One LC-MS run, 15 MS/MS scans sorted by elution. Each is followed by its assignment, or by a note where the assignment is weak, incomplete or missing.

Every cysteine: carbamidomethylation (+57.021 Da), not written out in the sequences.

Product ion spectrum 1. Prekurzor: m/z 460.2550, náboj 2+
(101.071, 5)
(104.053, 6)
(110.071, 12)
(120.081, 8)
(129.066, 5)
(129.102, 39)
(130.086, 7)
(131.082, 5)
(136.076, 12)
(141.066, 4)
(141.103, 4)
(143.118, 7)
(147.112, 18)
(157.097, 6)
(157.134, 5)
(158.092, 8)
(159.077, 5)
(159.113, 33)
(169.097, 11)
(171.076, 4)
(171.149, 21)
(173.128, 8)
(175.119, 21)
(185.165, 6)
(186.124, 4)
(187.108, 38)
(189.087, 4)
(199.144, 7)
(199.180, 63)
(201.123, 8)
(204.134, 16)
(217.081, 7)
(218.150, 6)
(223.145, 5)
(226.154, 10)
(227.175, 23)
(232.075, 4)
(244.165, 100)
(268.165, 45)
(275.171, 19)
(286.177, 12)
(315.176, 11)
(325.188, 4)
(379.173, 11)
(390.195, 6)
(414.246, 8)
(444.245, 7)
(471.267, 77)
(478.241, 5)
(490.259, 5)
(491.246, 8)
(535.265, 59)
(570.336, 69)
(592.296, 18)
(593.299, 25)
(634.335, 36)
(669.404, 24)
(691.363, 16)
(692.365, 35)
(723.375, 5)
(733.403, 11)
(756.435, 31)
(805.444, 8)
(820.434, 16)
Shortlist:
1. VSVVGVGM[+15.9949]R | very strong
Mods: oxidation on M8
Calculated monoisotopic mass: 918.4957 Da
Error: -0.3 ppm
Annotation: 104.053 -> immonium M; 158.092 -> y1-NH3; 159.113 -> a2; 169.097 -> b2-H2O; 175.119 -> y1; 187.108 -> b2; 268.165 -> b3-H2O; 286.177 -> b3; 315.176 -> y3-CH4SO; 379.173 -> y3; 414.246 -> y4-CH4SO; 471.267 -> y5-CH4SO; 478.241 -> y4; 535.265 -> y5; 570.336 -> y6-CH4SO; 634.335 -> y6; 669.404 -> y7-CH4SO; 733.403 -> y7; 756.435 -> y8-CH4SO; 820.434 -> y8
Probably co-isolated: LLVTTDAGK, charge 2, m/z 459.27; its peaks: 147.112 -> y1; 204.134 -> y2; 227.175 -> b2; 275.171 -> y3; 390.195 -> y4; 491.246 -> y5; 592.296 -> y6; 691.363 -> y7

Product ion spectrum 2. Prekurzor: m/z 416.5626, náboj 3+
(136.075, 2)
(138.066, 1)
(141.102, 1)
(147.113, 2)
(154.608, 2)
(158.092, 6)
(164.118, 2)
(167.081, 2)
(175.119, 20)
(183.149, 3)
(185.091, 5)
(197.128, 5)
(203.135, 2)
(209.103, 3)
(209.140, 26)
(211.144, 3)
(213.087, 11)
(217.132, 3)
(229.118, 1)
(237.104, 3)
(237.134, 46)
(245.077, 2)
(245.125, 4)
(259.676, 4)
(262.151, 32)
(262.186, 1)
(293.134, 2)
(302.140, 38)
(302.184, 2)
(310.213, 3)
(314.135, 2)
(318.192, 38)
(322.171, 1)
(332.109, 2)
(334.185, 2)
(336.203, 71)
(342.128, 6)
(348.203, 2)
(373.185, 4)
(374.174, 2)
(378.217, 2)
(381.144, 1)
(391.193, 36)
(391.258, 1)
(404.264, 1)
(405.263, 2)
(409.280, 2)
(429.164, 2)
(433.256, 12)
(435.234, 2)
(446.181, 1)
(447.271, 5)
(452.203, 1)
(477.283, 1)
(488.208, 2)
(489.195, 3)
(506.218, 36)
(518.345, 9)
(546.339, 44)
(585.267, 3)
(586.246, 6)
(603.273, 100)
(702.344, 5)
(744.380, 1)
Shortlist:
1. HVVPIVPDESR | very strong
Mods: none
Calculated monoisotopic mass: 1246.6670 Da
Error: -0.8 ppm
Annotation: 158.092 -> y1-NH3; 175.119 -> y1; 183.149 -> internal PI-CO; 185.091 -> internal PD-CO; 197.128 -> internal VP; 209.140 -> a2; 211.144 -> internal PI; 213.087 -> internal PD; 217.132 -> b4 2+; 237.134 -> b2; 245.077 -> internal DE; 245.125 -> y2-NH3; 262.151 -> y2; 293.134 -> y5-H2O 2+; 302.140 -> y5 2+; 310.213 -> internal VPI; 318.192 -> b3-H2O; 332.109 -> internal DES; 336.203 -> b3; 342.128 -> internal PDE; 373.185 -> y3-H2O; 391.193 -> y3; 405.263 -> a4; 409.280 -> internal VVPI; 429.164 -> internal PDES; 433.256 -> b4; 488.208 -> y4-H2O; 489.195 -> y4-NH3; 506.218 -> y4; 518.345 -> a5; 546.339 -> b5; 585.267 -> y5-H2O; 586.246 -> y5-NH3; 603.273 -> y5; 702.344 -> y6

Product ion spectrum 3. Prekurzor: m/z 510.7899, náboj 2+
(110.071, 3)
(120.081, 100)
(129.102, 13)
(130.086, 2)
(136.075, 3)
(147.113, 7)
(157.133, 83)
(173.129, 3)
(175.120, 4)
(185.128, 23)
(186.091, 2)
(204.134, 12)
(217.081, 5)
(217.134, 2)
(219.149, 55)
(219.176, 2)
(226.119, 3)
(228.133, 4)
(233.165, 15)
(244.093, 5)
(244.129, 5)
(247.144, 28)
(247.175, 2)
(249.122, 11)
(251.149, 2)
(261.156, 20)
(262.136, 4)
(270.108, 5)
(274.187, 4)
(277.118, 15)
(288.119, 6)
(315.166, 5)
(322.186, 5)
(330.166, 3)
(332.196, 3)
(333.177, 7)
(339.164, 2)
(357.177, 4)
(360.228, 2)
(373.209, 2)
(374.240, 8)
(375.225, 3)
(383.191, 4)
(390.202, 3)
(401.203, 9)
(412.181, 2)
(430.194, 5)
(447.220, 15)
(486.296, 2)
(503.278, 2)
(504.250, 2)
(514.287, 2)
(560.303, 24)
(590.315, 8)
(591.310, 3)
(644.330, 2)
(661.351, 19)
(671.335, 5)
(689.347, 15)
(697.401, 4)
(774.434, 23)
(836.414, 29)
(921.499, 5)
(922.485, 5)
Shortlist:
1. VFLASEINK | very strong
Mods: none
Calculated monoisotopic mass: 1019.5651 Da
Error: +0.1 ppm
Annotation: 120.081 -> immonium F; 129.102 -> y1-H2O; 130.086 -> y1-NH3; 147.113 -> y1; 217.081 -> internal SE; 219.149 -> a2; 228.133 -> internal IN; 244.129 -> y2-NH3; 247.144 -> b2; 261.156 -> y2; 270.108 -> internal ASE-H2O; 288.119 -> internal ASE; 330.166 -> internal SEI; 339.164 -> internal EIN-H2O; 357.177 -> internal EIN; 360.228 -> b3; 374.240 -> y3; 401.203 -> internal LASE; 503.278 -> y4; 590.315 -> y5; 644.330 -> y6-NH3; 661.351 -> y6; 774.434 -> y7; 921.499 -> y8
Probably co-isolated: AIFELNEGK, charge 2, m/z 510.77; its peaks: 185.128 -> b2; 204.134 -> y2; 332.196 -> b3; 333.177 -> y3; 447.220 -> y4; 560.303 -> y5; 689.347 -> y6; 836.414 -> y7

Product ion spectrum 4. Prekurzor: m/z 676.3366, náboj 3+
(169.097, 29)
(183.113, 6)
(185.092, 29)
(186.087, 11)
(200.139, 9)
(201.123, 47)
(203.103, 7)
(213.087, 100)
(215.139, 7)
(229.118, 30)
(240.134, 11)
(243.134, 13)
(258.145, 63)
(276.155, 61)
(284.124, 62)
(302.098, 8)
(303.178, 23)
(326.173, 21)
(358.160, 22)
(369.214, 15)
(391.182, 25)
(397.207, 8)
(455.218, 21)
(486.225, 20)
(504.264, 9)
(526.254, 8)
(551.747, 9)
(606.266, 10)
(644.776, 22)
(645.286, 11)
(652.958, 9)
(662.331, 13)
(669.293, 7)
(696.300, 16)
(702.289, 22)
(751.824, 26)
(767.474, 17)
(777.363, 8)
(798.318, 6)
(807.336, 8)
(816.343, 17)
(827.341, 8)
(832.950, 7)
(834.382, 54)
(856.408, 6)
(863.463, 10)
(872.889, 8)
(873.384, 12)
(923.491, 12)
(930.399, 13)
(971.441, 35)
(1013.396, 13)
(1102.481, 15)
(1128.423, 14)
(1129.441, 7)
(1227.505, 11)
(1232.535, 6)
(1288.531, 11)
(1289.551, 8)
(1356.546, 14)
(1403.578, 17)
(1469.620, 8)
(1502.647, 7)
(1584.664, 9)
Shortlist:
1. RADNVATADDCAPLTPALR | weak
Annotation: 767.474 -> y7; 777.363 -> b15-H2O 2+
Probably co-isolated: APDLEVDGEMHGDSALDEK, charge 3, m/z 676.63; its peaks: 169.097 -> b2; 276.155 -> y2; 284.124 -> b3; 391.182 -> y3; 397.207 -> b4; 504.264 -> y4; 526.254 -> b5; 662.331 -> y6; 834.382 -> y8; 971.441 -> y9; 1102.481 -> y10; 1403.578 -> y13; 1502.647 -> y14

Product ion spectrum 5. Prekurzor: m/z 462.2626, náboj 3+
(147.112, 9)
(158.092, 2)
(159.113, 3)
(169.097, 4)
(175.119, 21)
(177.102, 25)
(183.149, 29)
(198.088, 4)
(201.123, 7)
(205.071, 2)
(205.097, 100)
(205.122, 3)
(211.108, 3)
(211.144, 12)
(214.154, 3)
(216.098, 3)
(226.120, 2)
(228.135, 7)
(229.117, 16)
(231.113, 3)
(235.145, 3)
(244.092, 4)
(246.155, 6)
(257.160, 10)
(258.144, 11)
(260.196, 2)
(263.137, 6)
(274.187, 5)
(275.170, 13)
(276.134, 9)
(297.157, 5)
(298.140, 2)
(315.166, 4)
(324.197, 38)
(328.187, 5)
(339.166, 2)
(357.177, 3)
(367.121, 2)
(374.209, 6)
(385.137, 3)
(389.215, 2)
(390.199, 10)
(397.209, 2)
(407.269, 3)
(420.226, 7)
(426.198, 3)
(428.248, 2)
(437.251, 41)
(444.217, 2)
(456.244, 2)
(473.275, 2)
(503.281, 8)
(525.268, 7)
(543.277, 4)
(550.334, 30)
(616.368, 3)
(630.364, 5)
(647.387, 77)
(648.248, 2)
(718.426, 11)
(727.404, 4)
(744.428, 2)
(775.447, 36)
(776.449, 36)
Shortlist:
1. VEVQSVQILNQK | strong
Mods: none
Calculated monoisotopic mass: 1383.7722 Da
Error: -4.5 ppm
Annotation: 147.112 -> y1; 201.123 -> a2; 211.108 -> b2-H2O; 229.117 -> b2; 257.160 -> y2-H2O; 258.144 -> y2-NH3; 275.170 -> y2; 328.187 -> b3; 389.215 -> y3; 428.248 -> a4; 456.244 -> b4; 525.268 -> b5-H2O; 543.277 -> b5
Probably co-isolated: FGAPIYVR, charge 2, m/z 461.76; its peaks: 175.119 -> y1; 205.097 -> b2; 274.187 -> y2; 276.134 -> b3; 437.251 -> y3; 550.334 -> y4; 647.387 -> y5; 718.426 -> y6; 775.447 -> y7

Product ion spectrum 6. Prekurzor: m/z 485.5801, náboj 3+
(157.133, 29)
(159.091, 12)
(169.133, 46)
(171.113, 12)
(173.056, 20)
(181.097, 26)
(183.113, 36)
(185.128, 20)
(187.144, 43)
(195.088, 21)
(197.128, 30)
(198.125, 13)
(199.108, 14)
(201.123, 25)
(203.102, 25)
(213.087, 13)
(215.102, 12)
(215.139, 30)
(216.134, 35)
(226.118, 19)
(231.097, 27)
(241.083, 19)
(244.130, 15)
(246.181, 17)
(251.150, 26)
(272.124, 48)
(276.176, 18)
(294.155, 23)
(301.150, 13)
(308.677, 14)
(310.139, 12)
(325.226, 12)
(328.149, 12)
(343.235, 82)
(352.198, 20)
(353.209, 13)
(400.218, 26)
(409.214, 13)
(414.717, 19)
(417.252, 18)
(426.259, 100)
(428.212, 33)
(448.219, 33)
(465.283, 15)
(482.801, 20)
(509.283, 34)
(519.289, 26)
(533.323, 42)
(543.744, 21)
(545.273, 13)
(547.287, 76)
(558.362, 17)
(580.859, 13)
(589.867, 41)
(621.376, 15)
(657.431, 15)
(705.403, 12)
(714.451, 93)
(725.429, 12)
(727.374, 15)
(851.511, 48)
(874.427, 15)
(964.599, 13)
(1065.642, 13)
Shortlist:
1. IAALPM[+15.9949]DAHWWK | strong
Mods: oxidation on M6
Calculated monoisotopic mass: 1453.7176 Da
Error: +0.6 ppm
Annotation: 157.133 -> a2; 159.091 -> immonium W; 185.128 -> b2; 543.744 -> y8 2+; 727.374 -> y5

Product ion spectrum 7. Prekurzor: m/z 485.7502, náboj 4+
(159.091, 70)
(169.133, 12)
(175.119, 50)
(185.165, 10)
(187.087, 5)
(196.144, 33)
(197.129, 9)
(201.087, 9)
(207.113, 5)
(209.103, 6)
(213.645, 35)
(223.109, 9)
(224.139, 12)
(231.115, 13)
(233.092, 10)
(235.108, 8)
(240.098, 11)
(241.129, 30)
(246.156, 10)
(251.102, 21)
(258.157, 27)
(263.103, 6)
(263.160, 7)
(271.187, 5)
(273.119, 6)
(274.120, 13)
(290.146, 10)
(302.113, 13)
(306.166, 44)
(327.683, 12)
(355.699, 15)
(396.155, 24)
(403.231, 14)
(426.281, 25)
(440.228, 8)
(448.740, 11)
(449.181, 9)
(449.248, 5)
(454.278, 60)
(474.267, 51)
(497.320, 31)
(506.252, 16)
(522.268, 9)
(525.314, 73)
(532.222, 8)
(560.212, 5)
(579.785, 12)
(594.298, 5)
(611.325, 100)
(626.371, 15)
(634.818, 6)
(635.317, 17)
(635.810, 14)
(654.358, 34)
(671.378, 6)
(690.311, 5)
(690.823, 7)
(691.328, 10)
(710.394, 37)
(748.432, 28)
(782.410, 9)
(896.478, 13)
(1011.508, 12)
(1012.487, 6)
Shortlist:
1. TRPVAEQFDWVHAIDR | very strong
Mods: none
Calculated monoisotopic mass: 1938.9700 Da
Error: +0.8 ppm
Annotation: 159.091 -> immonium W; 169.133 -> internal PV-CO; 175.119 -> y1; 197.129 -> internal PV; 201.087 -> internal AE; 209.103 -> internal HA; 235.108 -> internal FD-CO; 241.129 -> b2-NH3; 258.157 -> b2; 263.103 -> internal FD; 263.160 -> b5 2+; 273.119 -> y2-NH3; 274.120 -> internal DW-CO; 290.146 -> y2; 302.113 -> internal DW; 306.166 -> y5 2+; 327.683 -> b6 2+; 355.699 -> y6 2+; 403.231 -> y3; 426.281 -> a4; 440.228 -> y7-NH3 2+; 448.740 -> y7 2+; 449.181 -> internal FDW; 454.278 -> b4; 474.267 -> y4; 497.320 -> a5; 506.252 -> y8 2+; 525.314 -> b5; 579.785 -> y9 2+; 594.298 -> y5-NH3; 611.325 -> y5; 634.818 -> y10-H2O 2+; 654.358 -> b6; 710.394 -> y6; 782.410 -> b7; 896.478 -> y7; 1011.508 -> y8

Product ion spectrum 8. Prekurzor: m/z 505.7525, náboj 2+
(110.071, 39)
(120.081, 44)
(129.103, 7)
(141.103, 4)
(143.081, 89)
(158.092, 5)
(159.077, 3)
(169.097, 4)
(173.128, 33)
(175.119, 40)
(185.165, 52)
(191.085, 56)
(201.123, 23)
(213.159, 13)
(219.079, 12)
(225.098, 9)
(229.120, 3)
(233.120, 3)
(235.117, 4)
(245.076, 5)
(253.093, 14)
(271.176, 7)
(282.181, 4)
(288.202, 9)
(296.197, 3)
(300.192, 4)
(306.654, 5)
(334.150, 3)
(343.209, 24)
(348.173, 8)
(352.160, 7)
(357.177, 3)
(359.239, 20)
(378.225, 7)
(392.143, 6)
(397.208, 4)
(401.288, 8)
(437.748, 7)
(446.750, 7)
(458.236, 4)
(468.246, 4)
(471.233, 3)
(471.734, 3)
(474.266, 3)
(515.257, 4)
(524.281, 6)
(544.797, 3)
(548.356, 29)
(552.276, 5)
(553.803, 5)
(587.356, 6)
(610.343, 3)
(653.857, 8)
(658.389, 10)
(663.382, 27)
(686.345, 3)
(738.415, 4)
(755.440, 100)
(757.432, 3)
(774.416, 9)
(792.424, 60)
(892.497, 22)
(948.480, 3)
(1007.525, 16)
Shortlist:
1. SMEDFLIR | very strong
Mods: none
Calculated monoisotopic mass: 1009.4903 Da
Error: +0.2 ppm
Annotation: 120.081 -> immonium F; 158.092 -> y1-NH3; 175.119 -> y1; 191.085 -> a2; 219.079 -> b2; 271.176 -> y2-NH3; 288.202 -> y2; 392.143 -> internal EDF; 401.288 -> y3; 548.356 -> y4; 663.382 -> y5; 774.416 -> y6-H2O; 792.424 -> y6

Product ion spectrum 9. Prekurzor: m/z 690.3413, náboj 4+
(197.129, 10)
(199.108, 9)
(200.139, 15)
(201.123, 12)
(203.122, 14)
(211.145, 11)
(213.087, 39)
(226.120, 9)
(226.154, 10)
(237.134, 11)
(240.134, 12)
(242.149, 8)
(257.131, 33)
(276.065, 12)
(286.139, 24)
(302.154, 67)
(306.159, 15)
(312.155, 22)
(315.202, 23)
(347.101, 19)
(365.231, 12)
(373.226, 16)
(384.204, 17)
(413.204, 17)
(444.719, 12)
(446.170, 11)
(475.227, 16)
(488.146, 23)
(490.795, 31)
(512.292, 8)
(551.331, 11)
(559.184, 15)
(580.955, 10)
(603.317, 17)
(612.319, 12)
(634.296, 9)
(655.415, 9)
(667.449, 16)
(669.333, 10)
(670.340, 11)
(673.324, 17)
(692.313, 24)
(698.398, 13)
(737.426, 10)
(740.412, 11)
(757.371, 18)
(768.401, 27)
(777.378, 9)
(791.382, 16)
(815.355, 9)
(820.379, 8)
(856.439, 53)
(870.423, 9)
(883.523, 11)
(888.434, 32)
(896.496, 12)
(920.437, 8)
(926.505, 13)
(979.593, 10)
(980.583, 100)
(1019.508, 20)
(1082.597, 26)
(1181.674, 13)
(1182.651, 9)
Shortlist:
1. VSTEKPDVYPDCDAVGVEVFHVKPA | strong
Mods: only the fixed ones
Calculated monoisotopic mass: 2757.3320 Da
Error: +1.5 ppm
Annotation: 315.202 -> y3; 551.331 -> y5; 698.398 -> y6; 757.371 -> b7; 856.439 -> b8; 870.423 -> y16 2+; 926.505 -> y8; 1019.508 -> b9; 1082.597 -> y10; 1181.674 -> y11
Probably co-isolated: KVLNIVPSLDTPVCQASAR, charge 3, m/z 690.05; its peaks: 667.449 -> b6; 692.313 -> y6; 791.382 -> y7; 888.434 -> y8

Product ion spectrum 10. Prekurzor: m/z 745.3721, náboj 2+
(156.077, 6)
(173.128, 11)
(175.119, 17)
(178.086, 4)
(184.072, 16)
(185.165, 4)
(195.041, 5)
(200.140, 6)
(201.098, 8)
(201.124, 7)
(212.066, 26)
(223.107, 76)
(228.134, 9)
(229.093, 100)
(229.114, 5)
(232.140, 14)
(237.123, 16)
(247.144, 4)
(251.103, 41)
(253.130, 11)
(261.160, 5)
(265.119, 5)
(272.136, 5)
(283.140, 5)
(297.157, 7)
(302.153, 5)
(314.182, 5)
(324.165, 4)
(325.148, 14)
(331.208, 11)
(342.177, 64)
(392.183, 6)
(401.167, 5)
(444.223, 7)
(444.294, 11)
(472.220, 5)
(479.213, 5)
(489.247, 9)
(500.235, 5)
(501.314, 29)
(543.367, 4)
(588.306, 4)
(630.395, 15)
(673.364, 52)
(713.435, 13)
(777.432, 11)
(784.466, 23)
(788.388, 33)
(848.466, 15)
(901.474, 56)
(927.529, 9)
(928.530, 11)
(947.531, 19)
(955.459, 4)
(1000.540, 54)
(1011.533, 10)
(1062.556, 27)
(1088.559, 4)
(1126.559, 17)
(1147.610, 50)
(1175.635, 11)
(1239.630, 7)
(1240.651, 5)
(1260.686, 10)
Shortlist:
1. SYLDYAM[+15.9949]SVIVGR | very strong
Mods: oxidation on M7
Calculated monoisotopic mass: 1488.7283 Da
Error: +0.9 ppm
Annotation: 175.119 -> y1; 223.107 -> a2; 232.140 -> y2; 251.103 -> b2; 314.182 -> y3-NH3; 331.208 -> y3; 392.183 -> internal YLD; 444.294 -> y4; 479.213 -> b4; 543.367 -> y5; 630.395 -> y6; 713.435 -> y7-CH4SO; 777.432 -> y7; 784.466 -> y8-CH4SO; 848.466 -> y8; 947.531 -> y9-CH4SO; 1011.533 -> y9; 1062.556 -> y10-CH4SO; 1126.559 -> y10; 1239.630 -> y11

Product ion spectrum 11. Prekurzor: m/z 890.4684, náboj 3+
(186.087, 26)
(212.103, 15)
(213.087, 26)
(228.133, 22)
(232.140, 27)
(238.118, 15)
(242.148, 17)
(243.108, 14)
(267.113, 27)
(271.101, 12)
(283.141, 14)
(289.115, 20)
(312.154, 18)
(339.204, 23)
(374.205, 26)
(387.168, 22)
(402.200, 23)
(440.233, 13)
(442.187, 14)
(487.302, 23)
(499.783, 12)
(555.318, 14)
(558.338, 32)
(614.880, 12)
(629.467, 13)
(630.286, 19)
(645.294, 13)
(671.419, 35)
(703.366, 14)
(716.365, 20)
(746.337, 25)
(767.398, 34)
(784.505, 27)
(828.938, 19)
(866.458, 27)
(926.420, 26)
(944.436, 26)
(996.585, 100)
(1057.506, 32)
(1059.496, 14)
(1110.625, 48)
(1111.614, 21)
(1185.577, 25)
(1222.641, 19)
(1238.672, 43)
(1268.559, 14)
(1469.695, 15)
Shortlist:
1. KANDTDTPTLQFVQNPDILAAVAAR | very strong
Mods: none
Calculated monoisotopic mass: 2668.3820 Da
Error: +0.5 ppm
Annotation: 186.087 -> internal AN; 212.103 -> internal NP; 213.087 -> internal PD; 228.133 -> internal VQ; 243.108 -> internal QN; 487.302 -> y5; 558.338 -> y6; 645.294 -> b6; 671.419 -> y7; 716.365 -> b13 2+; 746.337 -> b7; 784.505 -> y8; 926.420 -> b9-H2O; 944.436 -> b9; 996.585 -> y10; 1057.506 -> b10; 1110.625 -> y11; 1185.577 -> b11; 1238.672 -> y12

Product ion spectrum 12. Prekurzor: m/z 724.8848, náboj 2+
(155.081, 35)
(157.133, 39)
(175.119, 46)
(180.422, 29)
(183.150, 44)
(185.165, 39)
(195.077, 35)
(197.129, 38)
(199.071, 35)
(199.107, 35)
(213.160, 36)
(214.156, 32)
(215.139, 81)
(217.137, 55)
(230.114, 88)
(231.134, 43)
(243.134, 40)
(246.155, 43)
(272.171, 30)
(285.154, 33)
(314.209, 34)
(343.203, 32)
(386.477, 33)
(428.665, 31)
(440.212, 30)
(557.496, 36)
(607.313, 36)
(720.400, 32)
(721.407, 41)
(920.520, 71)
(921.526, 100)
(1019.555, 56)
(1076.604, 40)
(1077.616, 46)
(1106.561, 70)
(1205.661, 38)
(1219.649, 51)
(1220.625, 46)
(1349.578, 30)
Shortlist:
1. TQLSGLILMMDAR | strong
Mods: none
Calculated monoisotopic mass: 1447.7527 Da
Error: +1.6 ppm
Annotation: 175.119 -> y1; 230.114 -> b2; 246.155 -> y2; 343.203 -> b3; 1019.555 -> y9; 1106.561 -> y10; 1219.649 -> y11

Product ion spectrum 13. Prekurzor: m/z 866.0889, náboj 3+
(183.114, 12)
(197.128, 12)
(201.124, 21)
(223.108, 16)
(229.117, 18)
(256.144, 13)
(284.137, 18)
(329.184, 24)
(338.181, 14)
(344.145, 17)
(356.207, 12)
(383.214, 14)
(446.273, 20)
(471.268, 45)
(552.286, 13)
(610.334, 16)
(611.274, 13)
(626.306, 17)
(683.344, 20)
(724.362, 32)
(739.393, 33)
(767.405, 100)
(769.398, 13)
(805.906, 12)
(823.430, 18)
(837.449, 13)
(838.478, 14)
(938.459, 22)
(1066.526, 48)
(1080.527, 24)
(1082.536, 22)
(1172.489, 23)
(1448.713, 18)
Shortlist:
1. TVQWYLDNQPWVQDVISGEYR | strong
Mods: none
Calculated monoisotopic mass: 2595.2394 Da
Error: +2.1 ppm
Annotation: 183.114 -> b2-H2O; 201.124 -> b2; 329.184 -> b3; 338.181 -> y2; 611.274 -> y5; 724.362 -> y6; 823.430 -> y7; 938.459 -> y8; 1066.526 -> y9; 1448.713 -> y12

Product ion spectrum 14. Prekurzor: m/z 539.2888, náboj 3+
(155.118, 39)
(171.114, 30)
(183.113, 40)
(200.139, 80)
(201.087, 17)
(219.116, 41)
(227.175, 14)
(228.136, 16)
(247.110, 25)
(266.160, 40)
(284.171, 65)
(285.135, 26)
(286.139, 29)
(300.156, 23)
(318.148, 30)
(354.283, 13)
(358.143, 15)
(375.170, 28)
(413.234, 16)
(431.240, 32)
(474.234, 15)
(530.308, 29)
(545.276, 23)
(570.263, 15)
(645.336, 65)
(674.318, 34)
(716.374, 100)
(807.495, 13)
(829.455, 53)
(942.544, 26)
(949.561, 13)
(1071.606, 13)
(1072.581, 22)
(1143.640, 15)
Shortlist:
1. NLM[+15.9949]VAEILADVFHK | very strong
Mods: oxidation on M3
Calculated monoisotopic mass: 1614.8440 Da
Error: +0.4 ppm
Annotation: 171.114 -> internal VA; 200.139 -> a2; 201.087 -> internal AE; 219.116 -> internal M[+15.9949]V-CO; 227.175 -> internal IL; 228.136 -> b2; 247.110 -> internal M[+15.9949]V; 266.160 -> y2-H2O; 284.171 -> y2; 285.135 -> internal FH; 286.139 -> internal ADV; 300.156 -> internal VAE; 318.148 -> internal M[+15.9949]VA; 358.143 -> b3-NH3; 375.170 -> b3; 431.240 -> y3; 474.234 -> b4; 530.308 -> y4; 545.276 -> b5; 645.336 -> y5; 674.318 -> b6; 716.374 -> y6; 829.455 -> y7; 942.544 -> y8

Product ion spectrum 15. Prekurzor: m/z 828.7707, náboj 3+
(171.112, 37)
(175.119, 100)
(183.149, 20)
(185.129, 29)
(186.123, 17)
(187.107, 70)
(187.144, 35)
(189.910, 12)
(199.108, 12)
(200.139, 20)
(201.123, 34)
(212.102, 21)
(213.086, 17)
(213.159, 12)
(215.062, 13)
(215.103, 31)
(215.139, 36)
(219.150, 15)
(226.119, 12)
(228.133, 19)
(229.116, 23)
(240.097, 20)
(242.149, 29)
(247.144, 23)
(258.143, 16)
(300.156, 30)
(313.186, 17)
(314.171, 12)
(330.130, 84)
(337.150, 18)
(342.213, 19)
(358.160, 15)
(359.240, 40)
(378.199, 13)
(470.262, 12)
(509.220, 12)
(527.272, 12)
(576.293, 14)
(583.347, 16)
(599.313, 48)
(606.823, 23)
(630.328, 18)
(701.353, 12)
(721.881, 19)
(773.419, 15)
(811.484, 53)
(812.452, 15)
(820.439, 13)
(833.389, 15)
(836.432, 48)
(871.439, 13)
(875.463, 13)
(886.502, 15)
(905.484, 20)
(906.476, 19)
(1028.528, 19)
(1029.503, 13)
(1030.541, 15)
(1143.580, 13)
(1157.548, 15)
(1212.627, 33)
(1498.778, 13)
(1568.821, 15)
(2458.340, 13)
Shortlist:
1. DVDVFVAVAAVADWRPAEVAQQK | strong
Mods: none
Calculated monoisotopic mass: 2483.2809 Da
Error: +3.8 ppm
Annotation: 187.107 -> a2; 215.103 -> b2; 242.149 -> internal AVA; 258.143 -> y2-NH3; 300.156 -> internal AEV; 313.186 -> internal AVAA; 314.171 -> internal VDV; 330.130 -> b3; 378.199 -> y7-H2O 2+; 606.823 -> y10 2+; 773.419 -> y7; 820.439 -> y15 2+; 905.484 -> y17 2+; 1568.821 -> y14

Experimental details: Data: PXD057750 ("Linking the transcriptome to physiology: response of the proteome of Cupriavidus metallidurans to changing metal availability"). The analysed material came from Cupriavidus metallidurans CH34. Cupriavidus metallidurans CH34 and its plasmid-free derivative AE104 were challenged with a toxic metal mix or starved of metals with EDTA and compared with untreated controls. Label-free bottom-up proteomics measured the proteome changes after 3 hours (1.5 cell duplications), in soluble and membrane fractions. Conditions of this sample: medium: Tris-buffered mineral salt medium with sodium gluconate. Digestion: trypsin. Acquired on Orbitrap Exploris 480 with HCD.